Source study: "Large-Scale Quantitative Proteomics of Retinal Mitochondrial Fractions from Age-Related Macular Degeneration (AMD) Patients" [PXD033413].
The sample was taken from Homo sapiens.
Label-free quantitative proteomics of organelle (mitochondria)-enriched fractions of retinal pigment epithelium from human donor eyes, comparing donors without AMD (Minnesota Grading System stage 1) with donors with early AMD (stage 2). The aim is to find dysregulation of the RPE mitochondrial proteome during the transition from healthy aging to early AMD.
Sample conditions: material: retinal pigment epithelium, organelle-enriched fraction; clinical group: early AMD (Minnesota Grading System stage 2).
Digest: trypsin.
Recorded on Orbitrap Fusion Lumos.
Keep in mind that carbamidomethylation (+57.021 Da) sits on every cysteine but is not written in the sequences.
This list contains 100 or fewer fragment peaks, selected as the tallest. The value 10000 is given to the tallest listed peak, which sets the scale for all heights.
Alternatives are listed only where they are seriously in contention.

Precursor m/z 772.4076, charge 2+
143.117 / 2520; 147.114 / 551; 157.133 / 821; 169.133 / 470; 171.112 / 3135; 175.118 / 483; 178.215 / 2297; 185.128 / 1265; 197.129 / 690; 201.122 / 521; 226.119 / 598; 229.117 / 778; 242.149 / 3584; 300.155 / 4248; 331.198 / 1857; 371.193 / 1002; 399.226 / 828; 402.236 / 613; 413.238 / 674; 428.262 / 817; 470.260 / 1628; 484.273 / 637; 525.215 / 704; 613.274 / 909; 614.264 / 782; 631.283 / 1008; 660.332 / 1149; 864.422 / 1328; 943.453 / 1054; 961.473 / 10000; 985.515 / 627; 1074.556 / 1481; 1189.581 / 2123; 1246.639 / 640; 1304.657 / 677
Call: AVALDLPGFGNSAPSK, very strong
Mods: none | Elemental formula: C69H110N18O22 | Calculated mass: 1542.8042 Da | Matched intensity: 76% | Protein: Protein ABHD14A (ABHD14A, Q9BUJ0) | Residues: 126-141 | Order not shown by the fragments: A1-V2, G8-F9, G10-S12, P14-S15
Peak assignments:
147.114	y1
331.198	y3
402.236	y4
660.332	y7
864.422	y9
961.473	y10
1074.556	y11
1189.581	y12
171.112	b2
242.149	b3
470.260	b5
943.453	y10-H2O
143.117	a2
157.133	internal-AL-CO
185.128	internal-AL
201.122	internal-LD-CO
229.117	internal-LD
300.155	internal-ALD
399.226	internal-VALD
413.238	internal-ALDL